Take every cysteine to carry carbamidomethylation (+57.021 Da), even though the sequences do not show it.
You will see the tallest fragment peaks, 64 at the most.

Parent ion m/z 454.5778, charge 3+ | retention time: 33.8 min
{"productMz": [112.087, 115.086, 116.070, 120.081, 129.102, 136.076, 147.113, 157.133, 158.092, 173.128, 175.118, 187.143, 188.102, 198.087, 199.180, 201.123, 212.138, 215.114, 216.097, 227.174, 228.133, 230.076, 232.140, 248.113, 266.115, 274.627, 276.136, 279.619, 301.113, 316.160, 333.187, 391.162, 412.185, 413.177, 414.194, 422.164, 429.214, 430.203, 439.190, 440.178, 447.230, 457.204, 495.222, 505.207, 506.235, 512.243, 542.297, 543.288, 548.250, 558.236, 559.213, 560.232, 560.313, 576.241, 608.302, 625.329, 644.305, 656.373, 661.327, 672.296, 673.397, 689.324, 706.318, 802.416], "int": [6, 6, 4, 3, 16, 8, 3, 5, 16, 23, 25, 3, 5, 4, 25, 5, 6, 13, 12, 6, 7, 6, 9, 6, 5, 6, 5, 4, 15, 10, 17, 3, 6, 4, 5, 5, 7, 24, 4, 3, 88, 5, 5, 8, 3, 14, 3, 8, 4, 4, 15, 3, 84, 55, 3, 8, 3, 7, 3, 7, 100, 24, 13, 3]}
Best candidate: M[+15.9949]KDNAILINTGR
Match probability: 98%
Calculated mass: 1360.7133 Da | Intensity explained: 82% | Bond coverage: 10 of 11 | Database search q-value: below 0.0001 | Protein match: D-lactate dehydrogenase (HMPREF9195_01426, A0AA87NM46) | Neutral mass: 1360.712 Da | Order taken from the database: M1-K2
Assignments: y6 = 673.397, y4 = 447.230, y5 = 560.313, b5 = 576.241, y1 = 175.118, int IL-CO = 199.180, y4-NH3 = 430.203, b6 = 689.324, y3 = 333.187, y1-NH3 = 158.092, int DNA = 301.113, b5-NH3 = 559.213, b5-CH4SO = 512.243, y2-NH3 = 215.114, int NT = 216.097, y3-NH3 = 316.160, y2 = 232.140, b6-CH4SO = 625.329, y5-NH3 = 543.288, b4 = 505.207, b6-NH3 = 672.296, int IN = 228.133, y6-NH3 = 656.373, y4-H2O = 429.214, Imm-R-NH3 = 112.087, int DN = 230.076, b2-CH4SO = 212.138, int IL = 227.174, b2 = 276.136, int DNAI = 414.194, int NT-CO = 188.102, int NT-H2O = 198.087, b5-H2O = 558.236, b5-H2O²⁺ = 279.619, a5 = 548.250, b7 = 802.416, a6 = 661.327, b3 = 391.162, y5-H2O = 542.297

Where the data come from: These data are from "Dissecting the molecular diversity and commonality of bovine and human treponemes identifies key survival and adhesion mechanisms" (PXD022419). Conditions of this sample: material: cell pellet. Cleavage enzyme: trypsin. MS/MS acquired on Q Exactive.